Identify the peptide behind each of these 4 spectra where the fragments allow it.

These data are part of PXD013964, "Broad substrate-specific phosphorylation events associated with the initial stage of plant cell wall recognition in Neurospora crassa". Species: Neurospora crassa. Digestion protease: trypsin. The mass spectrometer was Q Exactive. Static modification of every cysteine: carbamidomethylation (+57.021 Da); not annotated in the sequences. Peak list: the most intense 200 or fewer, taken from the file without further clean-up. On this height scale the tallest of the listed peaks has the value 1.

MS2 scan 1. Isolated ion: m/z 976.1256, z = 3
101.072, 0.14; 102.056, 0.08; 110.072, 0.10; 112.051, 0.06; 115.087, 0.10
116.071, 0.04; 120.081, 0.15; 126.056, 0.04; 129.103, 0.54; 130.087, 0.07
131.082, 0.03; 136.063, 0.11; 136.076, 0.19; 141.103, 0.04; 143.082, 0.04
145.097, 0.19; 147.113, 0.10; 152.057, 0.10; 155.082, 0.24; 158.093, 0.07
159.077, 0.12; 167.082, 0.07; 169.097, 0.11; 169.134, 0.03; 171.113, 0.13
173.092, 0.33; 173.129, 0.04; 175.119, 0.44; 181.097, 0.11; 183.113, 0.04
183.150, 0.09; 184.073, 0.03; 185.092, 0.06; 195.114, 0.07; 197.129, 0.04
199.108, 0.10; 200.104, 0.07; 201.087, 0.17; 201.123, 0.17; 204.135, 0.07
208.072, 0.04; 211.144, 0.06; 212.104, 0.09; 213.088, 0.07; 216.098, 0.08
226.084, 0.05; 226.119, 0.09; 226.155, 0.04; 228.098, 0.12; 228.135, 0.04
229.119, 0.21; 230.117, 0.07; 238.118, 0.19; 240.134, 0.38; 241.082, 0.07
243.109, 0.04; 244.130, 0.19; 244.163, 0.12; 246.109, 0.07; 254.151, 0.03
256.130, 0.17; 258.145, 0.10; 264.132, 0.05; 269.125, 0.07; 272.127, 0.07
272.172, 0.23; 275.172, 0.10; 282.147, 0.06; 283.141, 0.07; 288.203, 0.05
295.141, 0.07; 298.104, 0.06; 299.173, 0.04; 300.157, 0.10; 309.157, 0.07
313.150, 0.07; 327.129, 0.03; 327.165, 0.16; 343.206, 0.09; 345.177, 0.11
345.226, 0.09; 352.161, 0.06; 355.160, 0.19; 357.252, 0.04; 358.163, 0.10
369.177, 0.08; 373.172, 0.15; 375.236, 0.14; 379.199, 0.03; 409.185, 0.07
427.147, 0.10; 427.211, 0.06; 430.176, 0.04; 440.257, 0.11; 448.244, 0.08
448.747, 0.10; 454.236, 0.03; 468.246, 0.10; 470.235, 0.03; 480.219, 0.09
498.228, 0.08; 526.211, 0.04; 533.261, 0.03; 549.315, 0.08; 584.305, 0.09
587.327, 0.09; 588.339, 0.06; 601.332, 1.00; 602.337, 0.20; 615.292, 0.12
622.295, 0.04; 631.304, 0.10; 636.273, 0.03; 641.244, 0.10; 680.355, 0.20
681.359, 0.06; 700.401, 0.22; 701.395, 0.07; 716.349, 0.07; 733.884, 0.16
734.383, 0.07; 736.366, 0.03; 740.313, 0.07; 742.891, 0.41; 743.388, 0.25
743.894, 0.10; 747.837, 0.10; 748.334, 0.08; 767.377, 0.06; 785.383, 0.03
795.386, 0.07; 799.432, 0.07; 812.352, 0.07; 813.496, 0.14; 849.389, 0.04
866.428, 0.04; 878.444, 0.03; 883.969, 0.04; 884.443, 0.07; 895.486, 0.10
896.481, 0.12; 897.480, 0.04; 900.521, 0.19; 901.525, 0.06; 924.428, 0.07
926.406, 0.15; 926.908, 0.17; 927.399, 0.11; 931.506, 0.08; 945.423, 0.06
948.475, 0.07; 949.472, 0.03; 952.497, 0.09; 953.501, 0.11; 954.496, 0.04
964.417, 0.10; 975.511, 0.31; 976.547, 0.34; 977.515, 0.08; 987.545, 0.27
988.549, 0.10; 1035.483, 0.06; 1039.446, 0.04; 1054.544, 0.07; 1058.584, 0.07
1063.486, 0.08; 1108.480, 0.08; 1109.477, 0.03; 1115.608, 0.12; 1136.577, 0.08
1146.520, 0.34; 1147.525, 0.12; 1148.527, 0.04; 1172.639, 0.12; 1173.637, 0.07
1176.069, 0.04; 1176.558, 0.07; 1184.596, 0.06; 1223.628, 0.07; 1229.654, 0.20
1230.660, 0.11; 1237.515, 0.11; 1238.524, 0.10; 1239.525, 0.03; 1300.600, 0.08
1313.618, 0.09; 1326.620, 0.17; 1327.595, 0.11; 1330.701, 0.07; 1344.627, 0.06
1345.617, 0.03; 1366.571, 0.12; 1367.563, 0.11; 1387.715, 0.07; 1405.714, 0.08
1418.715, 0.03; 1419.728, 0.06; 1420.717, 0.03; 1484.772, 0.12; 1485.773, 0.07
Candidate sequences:
1. GSGTQFDRDVT(ph)PTPGTGGGASSLVPESIR (probable)
2. GSGTQFDRDVTPT(ph)PGTGGGASSLVPESIR (outside chance)
These differ only in where the modification sits.
PTMs: phosphorylation on T11 | Intensity explained: 34% | Backbone bonds with an ion: 18 of 28 | Organism: Neurospora crassa | Observed mass: 2925.355 Da | Order not fixed by the main ion series: G1-R8, T11-T13, P25-E26
Peak assignments (first sequence): 101.072 is imm(Q) | 102.056 is imm(E) | 120.081 is imm(F) | 158.093 is y1-NH3 | 175.119 is y1 | 184.073 is b3-H2O | 216.098 is int. GTG | 228.098 is int. SGT-H2O | 238.118 is int. TPG-H2O | 243.109 is int. GGGA | 244.130 is y4-NH3(2+) | 246.109 is int. SGT | 256.130 is int. TPG | 288.203 is y2 | 313.150 is int. PGTG | 375.236 is y3 | 584.305 is y5-NH3 | 601.332 is y5 | 602.337 is y5 isotope | 622.295 is b12-H3PO4(2+) | 700.401 is y6 | 733.884 is y16-H2O(2+) | 734.383 is y16-H2O(2+) isotope | 742.891 is y16(2+) | 743.388 is y16(2+) isotope | 743.894 is y16(2+) 2nd isotope | 813.496 is y7 | 849.389 is b8 | 900.521 is y8 | 901.525 is y8 isotope | 964.417 is b9 | 987.545 is y9 | 988.549 is y9 isotope | 1035.483 is a10 | 1058.584 is y10 | 1063.486 is b10 | 1115.608 is y11 | 1146.520 is b11-H3PO4 | 1147.525 is b11-H3PO4 isotope | 1148.527 is b11-H3PO4 2nd isotope | 1172.639 is y12 | 1173.637 is y12 isotope | 1229.654 is y13 | 1230.660 is y13 isotope | 1330.701 is y14 | 1344.627 is b13-H3PO4 | 1387.715 is y15 | 1484.772 is y16 | 1485.773 is y16 isotope

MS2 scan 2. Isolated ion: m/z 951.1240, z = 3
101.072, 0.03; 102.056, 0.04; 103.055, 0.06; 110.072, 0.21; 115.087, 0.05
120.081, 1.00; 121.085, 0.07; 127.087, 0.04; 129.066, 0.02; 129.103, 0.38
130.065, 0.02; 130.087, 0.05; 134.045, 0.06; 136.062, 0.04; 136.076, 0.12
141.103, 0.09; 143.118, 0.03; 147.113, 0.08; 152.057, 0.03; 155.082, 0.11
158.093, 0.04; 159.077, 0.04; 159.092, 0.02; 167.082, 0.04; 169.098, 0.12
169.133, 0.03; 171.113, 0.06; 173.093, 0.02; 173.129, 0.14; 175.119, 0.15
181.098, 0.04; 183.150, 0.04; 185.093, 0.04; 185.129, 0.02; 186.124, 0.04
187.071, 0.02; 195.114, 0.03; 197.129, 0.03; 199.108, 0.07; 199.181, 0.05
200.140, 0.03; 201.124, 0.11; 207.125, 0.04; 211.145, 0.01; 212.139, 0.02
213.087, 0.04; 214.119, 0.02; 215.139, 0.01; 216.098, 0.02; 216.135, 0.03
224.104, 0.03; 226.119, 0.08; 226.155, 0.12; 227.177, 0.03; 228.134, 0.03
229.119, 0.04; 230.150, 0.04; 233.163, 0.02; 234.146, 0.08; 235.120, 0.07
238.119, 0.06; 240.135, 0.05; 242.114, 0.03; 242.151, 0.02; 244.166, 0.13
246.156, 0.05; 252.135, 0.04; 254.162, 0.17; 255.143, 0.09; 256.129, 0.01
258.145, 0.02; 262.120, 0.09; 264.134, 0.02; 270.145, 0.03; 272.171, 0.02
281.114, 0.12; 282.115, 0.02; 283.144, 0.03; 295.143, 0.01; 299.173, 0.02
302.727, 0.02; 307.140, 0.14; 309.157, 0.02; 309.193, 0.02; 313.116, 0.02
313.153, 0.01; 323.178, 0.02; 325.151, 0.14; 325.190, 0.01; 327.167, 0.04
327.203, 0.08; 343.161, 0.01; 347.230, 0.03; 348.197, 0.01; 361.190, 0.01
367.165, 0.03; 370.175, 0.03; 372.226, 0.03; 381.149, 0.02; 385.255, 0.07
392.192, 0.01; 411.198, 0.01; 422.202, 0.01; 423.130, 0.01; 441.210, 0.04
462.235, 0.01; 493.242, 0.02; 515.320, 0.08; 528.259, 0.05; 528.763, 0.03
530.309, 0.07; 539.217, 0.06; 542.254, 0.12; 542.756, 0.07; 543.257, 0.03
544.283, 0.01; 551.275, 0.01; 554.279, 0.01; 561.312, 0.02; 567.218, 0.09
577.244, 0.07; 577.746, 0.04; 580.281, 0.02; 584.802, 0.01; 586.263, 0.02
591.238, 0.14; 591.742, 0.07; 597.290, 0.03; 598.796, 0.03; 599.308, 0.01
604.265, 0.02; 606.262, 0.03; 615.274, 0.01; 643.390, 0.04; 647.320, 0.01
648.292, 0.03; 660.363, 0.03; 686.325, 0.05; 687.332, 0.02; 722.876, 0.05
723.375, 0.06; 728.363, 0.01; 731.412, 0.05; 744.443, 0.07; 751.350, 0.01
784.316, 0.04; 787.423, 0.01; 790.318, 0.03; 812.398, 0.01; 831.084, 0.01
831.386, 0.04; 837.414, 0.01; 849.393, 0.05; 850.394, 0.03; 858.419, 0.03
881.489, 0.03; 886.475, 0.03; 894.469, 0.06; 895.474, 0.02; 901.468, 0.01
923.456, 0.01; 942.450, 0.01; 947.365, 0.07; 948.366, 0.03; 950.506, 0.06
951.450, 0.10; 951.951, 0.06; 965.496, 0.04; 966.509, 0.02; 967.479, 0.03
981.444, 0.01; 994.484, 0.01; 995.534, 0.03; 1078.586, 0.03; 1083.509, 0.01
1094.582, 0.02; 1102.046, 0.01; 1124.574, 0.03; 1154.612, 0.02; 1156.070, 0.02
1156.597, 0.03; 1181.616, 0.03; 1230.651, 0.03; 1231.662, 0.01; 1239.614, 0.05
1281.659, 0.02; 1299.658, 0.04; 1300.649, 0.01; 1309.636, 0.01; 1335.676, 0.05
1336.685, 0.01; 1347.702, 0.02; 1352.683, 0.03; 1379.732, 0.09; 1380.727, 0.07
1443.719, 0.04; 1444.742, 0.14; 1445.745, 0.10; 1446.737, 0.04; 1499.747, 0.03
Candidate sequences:
1. LLPGST(ph)PTAASFEFLDENHTLGNALR (uncertain)
2. LLPGS(ph)TPTAASFEFLDENHTLGNALR (outside chance)
3. LLPGSTPT(ph)AASFEFLDENHTLGNALR (outside chance)
These differ only in where the modification sits.
Organism: Neurospora crassa | Observed mass: 2850.350 Da
Peak assignments (first sequence): 102.056 is imm(E) | 110.072 is imm(H) | 120.081 is imm(F) | 121.085 is imm(F) isotope | 158.093 is y1-NH3 | 175.119 is y1 | 199.181 is a2 | 224.104 is int. PGS-H2O | 227.177 is b2 | 242.114 is int. PGS | 252.135 is int. PTA-H2O | 270.145 is int. PTA | 299.173 is int. NAL | 423.130 is int. PGST(ph) | 530.309 is y5 | 554.279 is y10-NH3(2+) | 643.390 is y6 | 744.443 is y7 | 881.489 is y8 | 923.456 is y16-NH3(2+) | 967.479 is y17(2+) | 994.484 is y18-NH3(2+) | 995.534 is y9 | 1102.046 is y20(2+) | 1124.574 is y10 | 1239.614 is y11 | 1335.676 is y12-NH3 | 1336.685 is y12-NH3 isotope | 1352.683 is y12 | 1499.747 is y13

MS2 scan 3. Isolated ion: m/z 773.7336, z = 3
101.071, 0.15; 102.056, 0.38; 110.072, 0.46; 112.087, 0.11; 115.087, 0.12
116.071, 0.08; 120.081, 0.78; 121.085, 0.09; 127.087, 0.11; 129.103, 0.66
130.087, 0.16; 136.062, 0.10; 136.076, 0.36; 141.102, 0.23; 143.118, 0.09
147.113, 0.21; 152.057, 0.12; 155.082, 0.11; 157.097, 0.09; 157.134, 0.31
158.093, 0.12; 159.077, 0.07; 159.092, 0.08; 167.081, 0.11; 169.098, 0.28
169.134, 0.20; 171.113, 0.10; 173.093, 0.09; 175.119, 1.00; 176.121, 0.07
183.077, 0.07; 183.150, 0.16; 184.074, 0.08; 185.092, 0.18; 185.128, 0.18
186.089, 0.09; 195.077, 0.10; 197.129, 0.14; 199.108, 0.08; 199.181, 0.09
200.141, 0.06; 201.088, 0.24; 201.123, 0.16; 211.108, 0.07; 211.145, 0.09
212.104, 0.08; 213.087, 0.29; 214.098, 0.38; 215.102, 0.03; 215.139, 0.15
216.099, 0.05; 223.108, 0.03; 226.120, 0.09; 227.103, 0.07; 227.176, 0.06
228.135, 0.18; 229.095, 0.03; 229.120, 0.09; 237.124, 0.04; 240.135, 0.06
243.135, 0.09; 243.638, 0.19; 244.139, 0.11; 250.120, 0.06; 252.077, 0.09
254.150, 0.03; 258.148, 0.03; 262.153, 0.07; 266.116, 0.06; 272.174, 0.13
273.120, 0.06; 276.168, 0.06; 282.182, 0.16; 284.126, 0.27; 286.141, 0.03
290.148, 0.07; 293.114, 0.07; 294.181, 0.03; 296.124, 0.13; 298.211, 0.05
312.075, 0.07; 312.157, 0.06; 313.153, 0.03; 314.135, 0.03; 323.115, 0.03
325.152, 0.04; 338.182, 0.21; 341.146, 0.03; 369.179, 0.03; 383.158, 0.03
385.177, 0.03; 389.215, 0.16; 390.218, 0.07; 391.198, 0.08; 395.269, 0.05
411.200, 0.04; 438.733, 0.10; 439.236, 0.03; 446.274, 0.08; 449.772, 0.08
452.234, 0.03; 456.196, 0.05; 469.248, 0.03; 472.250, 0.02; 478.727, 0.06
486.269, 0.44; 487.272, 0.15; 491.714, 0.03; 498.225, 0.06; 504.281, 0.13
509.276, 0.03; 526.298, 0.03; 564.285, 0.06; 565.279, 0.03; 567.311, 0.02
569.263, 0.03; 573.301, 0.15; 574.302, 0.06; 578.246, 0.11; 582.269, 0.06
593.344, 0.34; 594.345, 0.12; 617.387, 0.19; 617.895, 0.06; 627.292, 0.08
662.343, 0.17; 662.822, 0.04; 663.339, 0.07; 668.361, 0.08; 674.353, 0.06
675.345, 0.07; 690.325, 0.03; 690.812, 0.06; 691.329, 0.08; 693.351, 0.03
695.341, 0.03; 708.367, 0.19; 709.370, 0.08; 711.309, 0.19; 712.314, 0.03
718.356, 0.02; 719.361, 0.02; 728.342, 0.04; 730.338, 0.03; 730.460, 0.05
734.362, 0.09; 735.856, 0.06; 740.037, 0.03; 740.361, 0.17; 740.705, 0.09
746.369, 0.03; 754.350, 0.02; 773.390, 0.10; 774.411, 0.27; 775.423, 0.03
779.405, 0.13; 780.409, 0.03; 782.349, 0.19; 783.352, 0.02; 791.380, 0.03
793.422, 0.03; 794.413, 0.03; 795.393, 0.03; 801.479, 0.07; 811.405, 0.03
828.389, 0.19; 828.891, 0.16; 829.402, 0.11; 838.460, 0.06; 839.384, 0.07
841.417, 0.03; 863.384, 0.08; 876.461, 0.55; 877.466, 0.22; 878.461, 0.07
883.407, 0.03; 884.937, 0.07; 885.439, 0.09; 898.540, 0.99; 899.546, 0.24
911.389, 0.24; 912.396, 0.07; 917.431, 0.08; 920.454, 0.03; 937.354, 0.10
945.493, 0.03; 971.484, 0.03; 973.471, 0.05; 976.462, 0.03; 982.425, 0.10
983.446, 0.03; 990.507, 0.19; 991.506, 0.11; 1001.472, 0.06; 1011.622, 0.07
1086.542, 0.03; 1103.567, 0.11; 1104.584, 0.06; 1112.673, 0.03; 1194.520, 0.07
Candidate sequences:
1. AILNNPSTYEILNPADFGLTR (probable)
PTMs: none | Intensity explained: 29% | Backbone bonds with an ion: 12 of 20 | Organism: Neurospora crassa | Observed mass: 2318.179 Da | Order not fixed by the main ion series: A1-I2, P6-I11, G18-L19
Peak assignments: 102.056 is imm(E) | 112.087 is imm(R-NH3) | 120.081 is imm(F) | 121.085 is imm(F) isotope | 136.076 is imm(Y) | 157.134 is a2 | 158.093 is y1-NH3 | 175.119 is y1 | 176.121 is y1 isotope | 185.128 is b2 | 276.168 is y2 | 284.126 is int. PAD | 286.141 is int. PST | 298.211 is b3 | 438.733 is y8(2+) | 439.236 is y8(2+) isotope | 446.274 is y4 | 509.276 is b5-NH3 | 526.298 is b5 | 578.246 is int. PSTYE | 593.344 is y5 | 594.345 is y5 isotope | 691.329 is y6-NH3 | 693.351 is b7-NH3 | 708.367 is y6 | 709.370 is y6 isotope | 746.369 is y13-NH3(2+) | 779.405 is y7 | 780.409 is y7 isotope | 793.422 is b8-H2O | 794.413 is b8-NH3 | 876.461 is y8 | 877.466 is y8 isotope | 945.493 is y17-H2O(2+) | 973.471 is y9-NH3 | 990.507 is y9 | 991.506 is y9 isotope | 1086.542 is y10-NH3 | 1103.567 is y10

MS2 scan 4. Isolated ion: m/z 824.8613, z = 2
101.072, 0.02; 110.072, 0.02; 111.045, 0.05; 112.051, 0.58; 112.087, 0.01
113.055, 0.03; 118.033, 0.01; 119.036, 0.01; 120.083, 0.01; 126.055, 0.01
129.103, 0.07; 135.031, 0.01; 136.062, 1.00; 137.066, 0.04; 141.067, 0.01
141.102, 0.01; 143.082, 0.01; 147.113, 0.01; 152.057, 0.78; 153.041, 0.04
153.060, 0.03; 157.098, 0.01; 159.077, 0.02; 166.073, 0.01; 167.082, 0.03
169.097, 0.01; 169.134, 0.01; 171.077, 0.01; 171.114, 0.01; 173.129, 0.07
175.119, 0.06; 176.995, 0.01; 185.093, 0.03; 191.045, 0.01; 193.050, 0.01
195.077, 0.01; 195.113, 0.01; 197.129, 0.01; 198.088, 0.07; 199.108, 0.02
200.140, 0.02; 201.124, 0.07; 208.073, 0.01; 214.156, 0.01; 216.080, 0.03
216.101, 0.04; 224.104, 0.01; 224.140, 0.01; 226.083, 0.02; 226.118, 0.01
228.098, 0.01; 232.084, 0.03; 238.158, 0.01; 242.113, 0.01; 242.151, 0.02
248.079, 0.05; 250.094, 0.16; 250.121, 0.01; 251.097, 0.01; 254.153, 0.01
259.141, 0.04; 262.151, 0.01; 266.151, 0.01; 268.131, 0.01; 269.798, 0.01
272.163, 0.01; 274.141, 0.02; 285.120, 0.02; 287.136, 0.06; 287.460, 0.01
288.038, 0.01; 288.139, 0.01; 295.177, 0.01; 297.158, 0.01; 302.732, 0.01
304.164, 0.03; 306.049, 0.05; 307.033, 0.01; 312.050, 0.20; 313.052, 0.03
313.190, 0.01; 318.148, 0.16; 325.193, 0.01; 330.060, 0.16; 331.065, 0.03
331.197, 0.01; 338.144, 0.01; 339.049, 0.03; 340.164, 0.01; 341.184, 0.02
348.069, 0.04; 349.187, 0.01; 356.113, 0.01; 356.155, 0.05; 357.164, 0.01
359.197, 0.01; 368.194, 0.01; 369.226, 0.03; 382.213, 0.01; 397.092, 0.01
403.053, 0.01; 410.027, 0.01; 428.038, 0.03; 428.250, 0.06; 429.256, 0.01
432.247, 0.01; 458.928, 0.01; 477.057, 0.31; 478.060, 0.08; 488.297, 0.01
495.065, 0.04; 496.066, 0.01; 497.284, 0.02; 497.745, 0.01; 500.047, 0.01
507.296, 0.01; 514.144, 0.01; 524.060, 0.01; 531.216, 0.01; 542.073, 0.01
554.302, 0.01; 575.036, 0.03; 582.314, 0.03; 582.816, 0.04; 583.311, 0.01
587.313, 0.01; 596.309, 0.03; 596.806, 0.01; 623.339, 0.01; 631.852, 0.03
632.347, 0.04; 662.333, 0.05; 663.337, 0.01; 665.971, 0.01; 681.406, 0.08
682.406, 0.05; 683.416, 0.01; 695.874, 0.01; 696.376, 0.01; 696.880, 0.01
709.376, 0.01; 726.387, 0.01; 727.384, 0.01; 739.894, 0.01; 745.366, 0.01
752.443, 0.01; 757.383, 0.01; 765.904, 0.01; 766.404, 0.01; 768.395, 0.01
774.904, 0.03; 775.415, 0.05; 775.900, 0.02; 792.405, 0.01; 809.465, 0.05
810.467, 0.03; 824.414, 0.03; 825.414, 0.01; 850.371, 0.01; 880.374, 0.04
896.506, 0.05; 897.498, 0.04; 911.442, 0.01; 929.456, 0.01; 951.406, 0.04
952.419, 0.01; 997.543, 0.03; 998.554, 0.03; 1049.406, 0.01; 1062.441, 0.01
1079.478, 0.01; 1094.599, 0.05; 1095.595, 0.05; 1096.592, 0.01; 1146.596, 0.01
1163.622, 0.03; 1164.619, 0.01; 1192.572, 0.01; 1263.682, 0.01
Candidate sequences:
1. TVASLQAGGSSSSS(ph)SSR (outside chance)
2. TVASLQAGGSSS(ph)SSSSR (outside chance)
3. TVASLQAGGSSSS(ph)SSSR (outside chance)
4. TVASLQAGGSS(ph)SSSSSR (outside chance)
These differ only in where the modification sits.
Observed mass: 1647.708 Da
Peak assignments (first sequence): 101.072 is imm(Q) | 112.087 is imm(R-NH3) | 173.129 is a2 | 175.119 is y1 | 201.124 is b2 | 254.153 is b3-H2O | 262.151 is y2 | 272.163 is b3 | 331.197 is a4 | 341.184 is b4-H2O | 349.187 is y3 | 359.197 is b4 | 582.314 is b6-H2O | 768.395 is b9-NH3 | 880.374 is y10-H3PO4 | 951.406 is y11-H3PO4 | 1049.406 is y11 | 1079.478 is y12-H3PO4 | 1192.572 is y13-H3PO4